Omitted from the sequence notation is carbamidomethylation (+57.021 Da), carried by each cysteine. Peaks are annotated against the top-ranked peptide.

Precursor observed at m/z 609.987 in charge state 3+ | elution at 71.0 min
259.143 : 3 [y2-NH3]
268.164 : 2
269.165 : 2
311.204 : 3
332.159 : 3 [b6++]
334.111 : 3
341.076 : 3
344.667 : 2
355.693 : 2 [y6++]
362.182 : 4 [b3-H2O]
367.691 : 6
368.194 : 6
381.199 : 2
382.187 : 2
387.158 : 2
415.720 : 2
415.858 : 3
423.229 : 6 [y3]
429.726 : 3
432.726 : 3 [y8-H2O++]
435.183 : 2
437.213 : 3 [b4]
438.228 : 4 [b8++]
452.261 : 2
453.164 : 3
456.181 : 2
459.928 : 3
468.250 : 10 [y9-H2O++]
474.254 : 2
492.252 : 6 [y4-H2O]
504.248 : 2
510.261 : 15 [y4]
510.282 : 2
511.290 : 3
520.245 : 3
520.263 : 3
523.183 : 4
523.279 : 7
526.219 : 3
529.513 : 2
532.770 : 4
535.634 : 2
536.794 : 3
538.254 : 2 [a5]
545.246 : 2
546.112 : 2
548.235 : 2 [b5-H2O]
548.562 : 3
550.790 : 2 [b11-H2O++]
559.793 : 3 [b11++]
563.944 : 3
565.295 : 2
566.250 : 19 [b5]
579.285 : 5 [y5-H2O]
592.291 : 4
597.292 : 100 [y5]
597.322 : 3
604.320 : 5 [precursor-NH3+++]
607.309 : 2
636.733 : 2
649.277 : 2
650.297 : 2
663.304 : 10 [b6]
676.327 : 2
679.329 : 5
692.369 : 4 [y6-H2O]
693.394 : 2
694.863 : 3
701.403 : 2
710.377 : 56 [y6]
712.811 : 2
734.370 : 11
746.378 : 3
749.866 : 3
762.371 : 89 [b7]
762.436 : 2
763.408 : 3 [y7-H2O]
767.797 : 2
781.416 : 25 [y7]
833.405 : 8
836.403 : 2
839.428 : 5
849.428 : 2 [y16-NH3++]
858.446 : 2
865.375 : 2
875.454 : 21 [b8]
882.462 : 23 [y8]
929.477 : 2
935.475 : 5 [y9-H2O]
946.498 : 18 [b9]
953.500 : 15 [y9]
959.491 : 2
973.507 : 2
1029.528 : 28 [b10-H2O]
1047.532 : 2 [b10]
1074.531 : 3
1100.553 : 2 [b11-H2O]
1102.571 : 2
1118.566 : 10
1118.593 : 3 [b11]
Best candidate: LEHGEPVLATAISSFTR (99%)
Modified residues: none | Calculated monoisotopic mass: 1826.9527 Da | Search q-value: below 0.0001 | Protein match: Transducin-like enhancer protein 6 (TLE6, A0AAA9ST08) | Protein's organism: Bos taurus

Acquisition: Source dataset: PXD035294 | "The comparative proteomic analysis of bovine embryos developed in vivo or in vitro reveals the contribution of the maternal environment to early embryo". Source species: Bos taurus. Proteins were proteolysed with trypsin. Instrument = timsTOF.